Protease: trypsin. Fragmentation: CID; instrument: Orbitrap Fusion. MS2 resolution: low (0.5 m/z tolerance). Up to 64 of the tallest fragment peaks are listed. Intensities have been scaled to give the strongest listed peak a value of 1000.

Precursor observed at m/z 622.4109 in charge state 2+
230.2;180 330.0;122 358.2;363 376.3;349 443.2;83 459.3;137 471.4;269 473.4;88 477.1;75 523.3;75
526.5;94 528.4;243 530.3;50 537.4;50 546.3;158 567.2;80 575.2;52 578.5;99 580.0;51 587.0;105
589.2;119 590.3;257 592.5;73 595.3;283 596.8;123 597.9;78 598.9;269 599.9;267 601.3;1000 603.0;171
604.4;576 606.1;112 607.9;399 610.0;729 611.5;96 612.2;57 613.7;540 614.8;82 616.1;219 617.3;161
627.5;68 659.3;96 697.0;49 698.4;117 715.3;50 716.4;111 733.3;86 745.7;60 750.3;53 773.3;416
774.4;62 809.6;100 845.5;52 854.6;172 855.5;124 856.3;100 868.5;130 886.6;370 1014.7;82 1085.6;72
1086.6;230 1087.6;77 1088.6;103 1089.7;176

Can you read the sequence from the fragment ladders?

Precursor record: m/z 622.4109 | charge 2+ | neutral mass 1242.807 Da.

With water plus a proton (19.018) as the starting point, the y ladder from the C-terminus reads:
y1 376.3: +357.3 = K(+229.16)
y(n) 546.3: +170.0 = perhaps A + V, or G + L/I (order unknown)
y(n) 716.4: +170.1 = perhaps A + V, or G + L/I (order unknown)
y(n) 886.6: +170.2 = perhaps A + V, or G + L/I (order unknown)
Intact peptide (MH+) less the final y ion: 357.2 = Q with the terminal +229.16

b-ion series, N-terminus onward, starting at 1.007 (a proton):
b1 358.2: +357.2 = Q with the terminal +229.16
b2 471.4: +113.2 = L/I
b(n) 627.5: +156.1 = perhaps R, or G + V (order unknown)
b(n) 698.4: +70.9 = A
b(n) 868.5: +170.1 = perhaps A + V, or G + L/I (order unknown)
Beyond the last b ion, up to the whole peptide (MH+, less water): 357.3 = K(+229.16)

The complement of y 716.4 lies 57.0 from b 471.4: G
The complement of y 716.4 lies 99.1 from b 627.5: V

That gives (+229.16)-QLGVA(170.1 Da)K(+229.16); these steps do not settle the rest. Read L as L or I.

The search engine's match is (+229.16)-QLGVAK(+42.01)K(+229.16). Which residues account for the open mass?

K(+42.01) weighs 170.106, for the gap of 170.1.
Its calculated mass is 1242.807 Da, and the precursor gives 1242.807.

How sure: near certain
Ions assigned: 358.2: b1, 376.3: y1, 443.2: a2, 471.4: b2, 528.4: b3 or y2-18, 546.3: y2, 613.7: precursor-18^2, 627.5: b4, 698.4: b5, 716.4: y4, 868.5: b6, 886.6: y6